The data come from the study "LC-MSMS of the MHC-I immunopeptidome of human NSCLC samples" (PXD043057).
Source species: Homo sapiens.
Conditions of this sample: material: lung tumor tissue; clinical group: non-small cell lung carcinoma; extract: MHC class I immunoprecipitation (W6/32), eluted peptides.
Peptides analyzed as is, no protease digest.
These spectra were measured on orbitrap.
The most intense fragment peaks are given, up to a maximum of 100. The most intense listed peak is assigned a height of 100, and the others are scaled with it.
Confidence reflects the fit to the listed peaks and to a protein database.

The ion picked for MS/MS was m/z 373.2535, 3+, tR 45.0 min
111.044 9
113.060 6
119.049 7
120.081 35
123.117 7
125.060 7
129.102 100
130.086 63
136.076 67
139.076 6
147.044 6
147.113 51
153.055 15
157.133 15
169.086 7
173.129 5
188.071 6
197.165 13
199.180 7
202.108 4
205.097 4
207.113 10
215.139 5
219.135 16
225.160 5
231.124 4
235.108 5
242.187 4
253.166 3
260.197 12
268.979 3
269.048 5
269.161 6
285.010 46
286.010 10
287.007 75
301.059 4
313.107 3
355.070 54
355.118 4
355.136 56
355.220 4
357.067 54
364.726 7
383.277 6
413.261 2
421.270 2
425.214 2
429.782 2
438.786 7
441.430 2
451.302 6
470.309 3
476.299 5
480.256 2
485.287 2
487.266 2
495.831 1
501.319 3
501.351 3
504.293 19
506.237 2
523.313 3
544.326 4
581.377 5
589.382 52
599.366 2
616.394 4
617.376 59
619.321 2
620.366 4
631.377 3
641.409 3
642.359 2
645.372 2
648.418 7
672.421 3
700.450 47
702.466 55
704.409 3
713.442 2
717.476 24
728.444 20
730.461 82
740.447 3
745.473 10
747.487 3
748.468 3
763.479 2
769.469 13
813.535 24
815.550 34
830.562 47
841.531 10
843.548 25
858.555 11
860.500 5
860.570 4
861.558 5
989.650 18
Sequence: no confident match